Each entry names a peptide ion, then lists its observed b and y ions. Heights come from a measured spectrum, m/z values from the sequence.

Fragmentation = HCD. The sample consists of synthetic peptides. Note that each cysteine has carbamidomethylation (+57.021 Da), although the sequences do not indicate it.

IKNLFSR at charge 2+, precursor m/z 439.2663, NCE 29
MZ=764.441; y=0.13; assignment=y6
MZ=636.346; y=1.00; assignment=y5
MZ=522.303; y=0.15; assignment=y4
MZ=409.219; y=0.10; assignment=y3
MZ=382.724; y=0.30; assignment=y6^2
MZ=356.229; y=0.05; assignment=b3
MZ=262.151; y=0.03; assignment=y2
MZ=242.186; y=0.08; assignment=b2
MZ=175.119; y=0.05; assignment=y1

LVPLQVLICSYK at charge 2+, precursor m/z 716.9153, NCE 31
MZ=1220.671; y=0.41; assignment=y10
MZ=1123.618; y=0.19; assignment=y9
MZ=1010.534; y=0.59; assignment=y8
MZ=882.475; y=0.42; assignment=y7
MZ=783.407; y=0.38; assignment=y6
MZ=670.323; y=0.26; assignment=y5
MZ=660.373; y=0.03; assignment=y11^2
MZ=610.839; y=1.00; assignment=y10^2
MZ=562.313; y=0.02; assignment=y9^2
MZ=557.239; y=0.25; assignment=y4
MZ=551.355; y=0.14; assignment=b5
MZ=505.771; y=0.04; assignment=y8^2
MZ=397.208; y=0.07; assignment=y3
MZ=392.207; y=0.02; assignment=y6^2
MZ=310.213; y=0.03; assignment=b3
MZ=310.176; y=0.04; assignment=y2
MZ=213.160; y=0.15; assignment=b2
MZ=147.113; y=0.07; assignment=y1

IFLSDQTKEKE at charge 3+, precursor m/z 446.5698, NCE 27
MZ=1077.542; y=0.02; assignment=y9
MZ=964.458; y=0.34; assignment=y8
MZ=877.426; y=0.11; assignment=y7
MZ=762.399; y=0.05; assignment=y6
MZ=634.341; y=0.08; assignment=y5
MZ=612.809; y=0.59; assignment=y10^2
MZ=539.275; y=1.00; assignment=y9^2
MZ=533.293; y=0.05; assignment=y4
MZ=482.733; y=0.40; assignment=y8^2
MZ=439.217; y=0.09; assignment=y7^2
MZ=405.198; y=0.03; assignment=y3
MZ=381.703; y=0.02; assignment=y6^2
MZ=276.155; y=0.07; assignment=y2
MZ=261.160; y=0.27; assignment=b2
MZ=148.060; y=0.07; assignment=y1